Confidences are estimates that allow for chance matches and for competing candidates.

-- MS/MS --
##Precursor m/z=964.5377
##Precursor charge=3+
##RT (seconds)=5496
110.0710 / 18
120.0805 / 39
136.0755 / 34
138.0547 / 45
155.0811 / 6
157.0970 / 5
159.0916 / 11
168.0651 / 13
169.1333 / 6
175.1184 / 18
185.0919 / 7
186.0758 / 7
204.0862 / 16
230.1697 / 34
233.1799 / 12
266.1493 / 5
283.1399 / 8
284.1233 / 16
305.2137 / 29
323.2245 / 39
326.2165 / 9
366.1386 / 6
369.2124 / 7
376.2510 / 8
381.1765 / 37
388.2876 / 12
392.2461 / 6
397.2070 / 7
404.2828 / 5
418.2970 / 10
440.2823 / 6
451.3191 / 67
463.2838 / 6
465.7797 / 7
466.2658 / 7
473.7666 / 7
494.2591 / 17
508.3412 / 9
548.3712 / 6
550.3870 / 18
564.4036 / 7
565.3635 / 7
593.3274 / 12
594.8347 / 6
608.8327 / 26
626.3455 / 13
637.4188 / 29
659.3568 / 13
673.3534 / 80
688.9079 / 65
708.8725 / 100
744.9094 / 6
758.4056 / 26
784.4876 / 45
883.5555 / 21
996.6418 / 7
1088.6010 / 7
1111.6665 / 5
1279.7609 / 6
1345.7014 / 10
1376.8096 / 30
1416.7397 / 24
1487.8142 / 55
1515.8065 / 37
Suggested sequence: (tmtpro)-RDQLEAAQEAVPPADIVFSVK(tmtpro), confident, 99%
Formula: C117[13C]14H213N29[15N]4O39 | Mass error: -4.7 ppm | Intensity explained: 66% | Backbone bonds with an ion: 14 of 20 | Protein's organism: Homo sapiens | Measured neutral mass: 2890.591 Da
Peak labels: 451.3191: y1, 550.3870: y2, 637.4188: y3, 784.4876: y4, 883.5555: y5, 996.6418: y6, 1111.6665: y7, 1279.7609: y9, 1376.8096: y10, 688.9079: y10^2+, 473.7666: b5^2+, 1088.6010: b7, 608.8327: b8^2+, 1345.7014: b9, 673.3534: b9^2+, 1416.7397: b10, 708.8725: b10^2+, 1515.8065: b11, 758.4056: b11^2+, 1487.8142: a11, 266.1493: internal-PPA, 284.1233: internal-PAD, 381.1765: internal-PPAD, 397.2070: internal-EAVP, 494.2591: internal-PPADI, 593.3274: internal-PPADIV, 120.0805: imm(F), 305.2137: tag ion

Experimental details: Species sampled: Homo sapiens. The protein sample was treated with trypsin for digestion. MS2 spectra: HCD, acquired on Orbitrap Exploris 480.